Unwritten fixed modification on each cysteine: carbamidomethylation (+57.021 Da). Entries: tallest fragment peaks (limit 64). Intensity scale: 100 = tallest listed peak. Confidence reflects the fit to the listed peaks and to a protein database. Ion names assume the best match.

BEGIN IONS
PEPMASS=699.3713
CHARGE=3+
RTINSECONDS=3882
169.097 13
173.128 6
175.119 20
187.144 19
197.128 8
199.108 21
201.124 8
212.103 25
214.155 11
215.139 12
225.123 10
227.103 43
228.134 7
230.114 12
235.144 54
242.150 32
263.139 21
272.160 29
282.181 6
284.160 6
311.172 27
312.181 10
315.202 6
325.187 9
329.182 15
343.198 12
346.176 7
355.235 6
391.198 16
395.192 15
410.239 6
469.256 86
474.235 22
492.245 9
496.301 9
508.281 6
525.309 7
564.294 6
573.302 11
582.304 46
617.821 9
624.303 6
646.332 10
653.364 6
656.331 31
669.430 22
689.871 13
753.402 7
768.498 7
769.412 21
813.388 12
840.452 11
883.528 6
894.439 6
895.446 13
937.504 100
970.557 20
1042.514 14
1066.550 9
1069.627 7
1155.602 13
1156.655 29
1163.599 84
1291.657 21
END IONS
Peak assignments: y8 = 937.504, y8++ = 469.256, y10 = 1163.599, a2 = 235.144, y10++ = 582.304, PE internal = 227.103, y5 = 656.331, TLG internal = 272.160, QT-H2O internal = 212.103, b4-H2O = 474.235, PE-CO internal = 199.108, y12 = 1291.657, b2 = 263.139, y6 = 769.412, y1 = 175.119, TL-CO internal = 187.144, b3 = 391.198, APEP internal = 395.192, AP internal = 169.097, TLGA internal = 343.198, QT internal = 230.114, TL internal = 215.139, y7 = 840.452, b5-H2O = 573.302, y2 = 312.181, y12++ = 646.332, y11++ = 617.821, y9 = 1066.550, y4 = 496.301, b4 = 492.245, TL-H2O internal = 197.128, TV internal = 201.124, y14++ = 753.402, VQ internal = 228.134, PAI internal = 282.181, TV-CO internal = 173.128, PEPAI internal = 508.281
Candidates:
1) YVQTVTLGAPEPAICALHR [secure]
Monoisotopic mass: 2095.0884 Da; Intensity explained: 73%; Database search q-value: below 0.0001; Protein: Tetratricopeptide repeat protein (MXAN_4870, Q1D2U5); Protein's organism: Myxococcus xanthus; Precursor neutral mass: 2095.092 Da; Order not fixed by the main ion series: Y1-V2, T6-L7, A16-L17
Likely interfering peptide: LQSVSDVPLAGLAK (2+, m/z 699.40): b2 = 242.150, b3 = 329.182, y7 = 669.430, y8 = 768.498, y9 = 883.528, y10 = 970.557, y11 = 1069.627, y12 = 1156.655

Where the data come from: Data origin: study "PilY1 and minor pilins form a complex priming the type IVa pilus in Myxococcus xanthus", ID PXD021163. Organism(s): Myxococcus xanthus DK 1622. Sample conditions: strain: DK1622 derivative. Proteolytic enzyme: trypsin. Note that the instrument was Q Exactive.